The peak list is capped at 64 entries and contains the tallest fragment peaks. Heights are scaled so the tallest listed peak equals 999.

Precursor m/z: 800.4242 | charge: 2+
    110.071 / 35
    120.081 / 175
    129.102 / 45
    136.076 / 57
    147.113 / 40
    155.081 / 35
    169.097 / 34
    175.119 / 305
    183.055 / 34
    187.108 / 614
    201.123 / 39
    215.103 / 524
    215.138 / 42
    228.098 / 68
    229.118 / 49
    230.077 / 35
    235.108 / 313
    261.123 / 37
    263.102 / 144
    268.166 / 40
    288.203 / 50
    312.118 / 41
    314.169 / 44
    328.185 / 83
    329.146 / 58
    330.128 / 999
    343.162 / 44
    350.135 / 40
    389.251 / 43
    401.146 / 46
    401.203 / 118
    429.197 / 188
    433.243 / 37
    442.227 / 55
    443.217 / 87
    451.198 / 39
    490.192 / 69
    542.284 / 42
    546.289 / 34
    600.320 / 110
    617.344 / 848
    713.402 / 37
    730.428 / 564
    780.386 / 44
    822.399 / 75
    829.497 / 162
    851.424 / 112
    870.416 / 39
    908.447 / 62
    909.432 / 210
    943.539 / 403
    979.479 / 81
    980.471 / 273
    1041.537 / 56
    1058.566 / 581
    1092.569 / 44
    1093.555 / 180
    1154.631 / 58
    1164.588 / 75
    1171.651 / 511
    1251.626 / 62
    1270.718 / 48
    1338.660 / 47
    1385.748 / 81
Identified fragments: y1 (175.12) | a2 (187.11) | LD-CO internal (201.12) | b2 (215.10) | TL internal (215.14) | LD internal (229.12) | DN internal (230.08) | y2 (288.20) | b3-H2O (312.12) | VDV internal (314.17) | DVL internal (328.19) | DNV internal (329.15) | b3 (330.13) | LDN internal (343.16) | y3 (389.25) | a4 (401.20) | b4 (429.20) | VLDN internal (442.23) | DVLD internal (443.22) | b5 (542.28) | y5-NH3 (600.32) | y5 (617.34) | y6-NH3 (713.40) | y6 (730.43) | y7 (829.50) | b8 (870.42) | y8 (943.54) | y9-NH3 (1041.54) | y9 (1058.57) | y10-NH3 (1154.63) | y10 (1171.65) | y11 (1270.72) | y12 (1385.75)
Suggested sequence: DVDVLDNVLPMTLR 0.99
Modifications: none
Elemental formula: C69H118N18O23S
Theoretical neutral mass: 1598.8338 Da
Precursor mass error: +0.0 ppm
Intensity explained: 73%
Bonds covered: 11 of 13
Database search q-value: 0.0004
Neutral mass: 1598.834 Da
Residues whose order the peaks leave open: D1-V2, P10-M11

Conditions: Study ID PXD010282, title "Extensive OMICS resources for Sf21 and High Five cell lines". The study's record names Spodoptera frugiperda and Trichoplusia ni. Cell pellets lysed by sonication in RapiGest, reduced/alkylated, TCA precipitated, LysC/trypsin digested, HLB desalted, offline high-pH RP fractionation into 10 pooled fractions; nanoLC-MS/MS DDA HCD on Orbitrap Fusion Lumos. The sample: strain: Sf21; material: cells; extract: tryptic peptides, high pH reversed-phase prefractionated; method: MaxQuant Andromeda peak list, HCD FTMS. Protease for the digest: trypsin. Fragment m/z values are singly charged equivalents where a charge could be assigned, and as recorded otherwise.